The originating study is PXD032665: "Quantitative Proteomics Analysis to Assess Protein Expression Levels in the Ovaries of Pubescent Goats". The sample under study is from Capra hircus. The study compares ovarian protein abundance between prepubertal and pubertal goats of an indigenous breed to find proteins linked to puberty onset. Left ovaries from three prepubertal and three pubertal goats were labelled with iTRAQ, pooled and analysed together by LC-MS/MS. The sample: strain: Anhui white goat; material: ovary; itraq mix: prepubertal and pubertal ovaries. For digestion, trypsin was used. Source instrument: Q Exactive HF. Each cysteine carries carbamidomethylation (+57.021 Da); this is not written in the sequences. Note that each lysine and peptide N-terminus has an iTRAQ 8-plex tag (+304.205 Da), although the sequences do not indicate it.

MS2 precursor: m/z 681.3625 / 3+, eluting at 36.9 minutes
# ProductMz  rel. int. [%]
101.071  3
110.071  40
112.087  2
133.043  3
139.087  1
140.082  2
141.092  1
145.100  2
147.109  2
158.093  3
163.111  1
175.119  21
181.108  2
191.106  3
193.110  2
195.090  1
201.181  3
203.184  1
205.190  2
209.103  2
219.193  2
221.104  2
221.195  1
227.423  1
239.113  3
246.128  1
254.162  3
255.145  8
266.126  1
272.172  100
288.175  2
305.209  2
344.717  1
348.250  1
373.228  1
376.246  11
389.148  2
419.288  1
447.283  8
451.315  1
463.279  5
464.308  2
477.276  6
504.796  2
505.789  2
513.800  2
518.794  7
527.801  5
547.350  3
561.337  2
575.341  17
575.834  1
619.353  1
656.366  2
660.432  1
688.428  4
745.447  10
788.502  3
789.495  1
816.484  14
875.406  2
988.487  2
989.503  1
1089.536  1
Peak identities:
ion	m/z
y1	175.119
y2	272.172
y8	875.406
y9	988.487
y10	1089.536
b1	376.246
b2	447.283
b3	575.341
b4	688.428
b5	745.447
b6	816.484
b7^2	477.276
b8^2	527.801
b11^2	656.366
y1-NH3	158.093
y2-H2O	254.162
y2-NH3	255.145
b8-H2O^2	518.794
b9-NH3^2	575.834
b10-NH3^2	619.353
a1	348.250
a2	419.288
a3	547.350
a4	660.432
internal AH-CO	181.108
internal AH	209.103
internal HT-H2O	221.104
internal HT	239.113
internal GAH	266.126
internal CLD	389.148
imm Q	101.071
imm H	110.071
imm R-NH3	112.087
imm C(cam)	133.043
Best candidate: AAQIGAHTLSGACLDPR
Certainty: 99%
Other candidates: nothing close
Modified residues: only the fixed ones | Explained intensity: 84% | Bond coverage: 12 of 16 | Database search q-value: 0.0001 | Protein match: Electron transfer flavoprotein-ubiquinone oxidoreductase (ETFDH, A0A452FRH5) | Protein's organism: Capra hircus | Measured neutral mass: 2041.066 Da